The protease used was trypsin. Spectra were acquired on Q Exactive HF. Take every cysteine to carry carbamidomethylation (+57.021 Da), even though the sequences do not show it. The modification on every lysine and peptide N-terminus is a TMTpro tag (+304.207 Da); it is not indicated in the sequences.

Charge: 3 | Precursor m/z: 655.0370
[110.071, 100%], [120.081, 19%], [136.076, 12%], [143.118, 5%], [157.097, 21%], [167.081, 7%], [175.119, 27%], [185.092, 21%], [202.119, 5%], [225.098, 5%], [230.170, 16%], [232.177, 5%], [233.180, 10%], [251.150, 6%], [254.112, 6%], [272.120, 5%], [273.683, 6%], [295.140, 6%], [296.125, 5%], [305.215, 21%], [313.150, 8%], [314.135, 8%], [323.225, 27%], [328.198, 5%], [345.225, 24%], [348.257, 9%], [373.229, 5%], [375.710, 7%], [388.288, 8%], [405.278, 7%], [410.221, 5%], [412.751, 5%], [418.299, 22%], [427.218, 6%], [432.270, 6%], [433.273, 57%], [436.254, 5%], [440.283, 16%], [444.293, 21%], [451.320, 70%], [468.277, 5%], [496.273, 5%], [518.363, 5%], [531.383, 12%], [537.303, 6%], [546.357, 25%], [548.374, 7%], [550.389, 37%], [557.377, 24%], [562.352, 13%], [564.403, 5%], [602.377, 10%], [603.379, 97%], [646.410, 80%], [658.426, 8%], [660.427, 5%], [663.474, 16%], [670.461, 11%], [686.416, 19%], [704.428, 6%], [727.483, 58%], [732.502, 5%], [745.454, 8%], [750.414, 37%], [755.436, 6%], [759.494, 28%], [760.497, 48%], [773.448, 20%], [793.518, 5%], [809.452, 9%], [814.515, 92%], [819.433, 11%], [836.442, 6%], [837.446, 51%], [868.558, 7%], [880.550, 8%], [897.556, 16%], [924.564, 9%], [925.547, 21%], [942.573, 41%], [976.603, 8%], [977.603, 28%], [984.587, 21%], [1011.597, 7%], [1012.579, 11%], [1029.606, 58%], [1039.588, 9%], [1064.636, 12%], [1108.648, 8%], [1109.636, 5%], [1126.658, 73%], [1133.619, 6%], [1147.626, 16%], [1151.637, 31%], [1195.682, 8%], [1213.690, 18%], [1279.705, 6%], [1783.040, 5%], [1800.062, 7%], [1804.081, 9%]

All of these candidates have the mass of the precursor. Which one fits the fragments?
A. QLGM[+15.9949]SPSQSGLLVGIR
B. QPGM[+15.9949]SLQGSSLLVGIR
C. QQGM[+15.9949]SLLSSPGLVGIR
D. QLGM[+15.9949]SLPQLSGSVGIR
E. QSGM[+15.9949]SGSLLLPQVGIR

A, peptide QLGM[+15.9949]SPSQSGLLVGIR. Series b and y, matched ions: 16 for A, 7 for B, 5 for C, 10 for D and 4 for E.

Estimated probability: 99%
Identified fragments: 157.097 (int(VG)), 167.081 (int(SP-H2O)), 175.119 (y1), 185.092 (int(SP)), 295.140 (int(PSQ-H2O)), 305.215 (whole tag), 313.150 (int(PSQ)), 328.198 (y3-NH3), 345.225 (y3), 405.278 (a1), 433.273 (b1), 444.293 (y4), 518.363 (a2), 546.357 (b2), 557.377 (y5), 603.379 (b3), 670.461 (y6), 686.416 (b4-CH4SO), 727.483 (y7), 750.414 (b4), 773.448 (b5-CH4SO), 809.452 (a5), 814.515 (y8), 819.433 (b5-H2O), 837.446 (b5), 924.564 (y9-H2O), 925.547 (y9-NH3), 942.573 (y9), 1011.597 (y10-H2O), 1012.579 (y10-NH3), 1029.606 (y10), 1108.648 (y11-H2O), 1109.636 (y11-NH3), 1126.658 (y11), 1195.682 (y12-H2O), 1213.690 (y12)